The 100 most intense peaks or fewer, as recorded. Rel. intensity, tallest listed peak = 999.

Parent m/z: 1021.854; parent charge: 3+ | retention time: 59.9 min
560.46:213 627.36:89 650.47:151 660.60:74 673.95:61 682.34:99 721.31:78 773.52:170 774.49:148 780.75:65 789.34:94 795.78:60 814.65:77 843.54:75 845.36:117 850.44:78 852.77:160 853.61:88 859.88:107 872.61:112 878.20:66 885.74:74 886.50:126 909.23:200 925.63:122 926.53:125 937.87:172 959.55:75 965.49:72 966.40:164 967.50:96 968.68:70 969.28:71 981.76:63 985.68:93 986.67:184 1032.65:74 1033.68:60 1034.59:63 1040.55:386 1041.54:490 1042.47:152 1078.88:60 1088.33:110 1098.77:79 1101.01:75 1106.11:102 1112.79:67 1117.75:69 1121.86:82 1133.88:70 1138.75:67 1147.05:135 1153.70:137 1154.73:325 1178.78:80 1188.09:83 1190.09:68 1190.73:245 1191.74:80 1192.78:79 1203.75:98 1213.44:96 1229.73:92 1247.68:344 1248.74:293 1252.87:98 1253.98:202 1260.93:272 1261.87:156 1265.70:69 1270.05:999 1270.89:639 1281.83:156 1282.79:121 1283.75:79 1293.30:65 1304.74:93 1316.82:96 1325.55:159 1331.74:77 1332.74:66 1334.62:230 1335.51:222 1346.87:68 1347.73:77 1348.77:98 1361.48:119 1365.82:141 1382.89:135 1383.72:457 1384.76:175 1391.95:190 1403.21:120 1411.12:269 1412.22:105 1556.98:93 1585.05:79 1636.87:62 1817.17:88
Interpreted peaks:
m/z 560.46: y5
m/z 773.52: y7
m/z 872.61: y8
m/z 1032.65: y9
m/z 1190.73: y11
m/z 1247.68: y12
m/z 1346.87: y13
m/z 673.95: y13 2+
m/z 1270.05: y25 2+
m/z 1334.62: y26 2+
m/z 780.75: b15 2+
m/z 859.88: b17 2+
m/z 1817.17: b18
m/z 909.23: b18 2+
m/z 937.87: b19 2+
m/z 966.40: b20 2+
m/z 1252.87: b25 2+
m/z 1361.48: b27 2+
m/z 1411.12: b28 2+
m/z 1229.73: y12-H2O
m/z 1033.68: y9 iso1
m/z 1191.74: y11 iso1
m/z 1248.74: y12 iso1
ID: VALIEPSLSHGPPNFSAVGGTC[+57.0215]VNVGC[+57.0215]VPK
Posterior probability: 90%
Other candidates: none close
Mods: carbamidomethylation on C22 and carbamidomethylation on C27
Theoretical neutral mass: 3062.5318 Da
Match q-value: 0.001
Neutral mass: 3062.540 Da

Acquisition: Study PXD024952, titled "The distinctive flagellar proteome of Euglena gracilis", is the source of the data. The sample material stems from Euglena gracilis. Experimental condition: strain: Z1; medium: Hutner's medium; material: flagellar fraction. Peptides were produced with trypsin as the protease. The mass spectrometer used was LTQ Orbitrap Velos, with CID as the fragmentation method. Fragment tolerance: 0.5 m/z.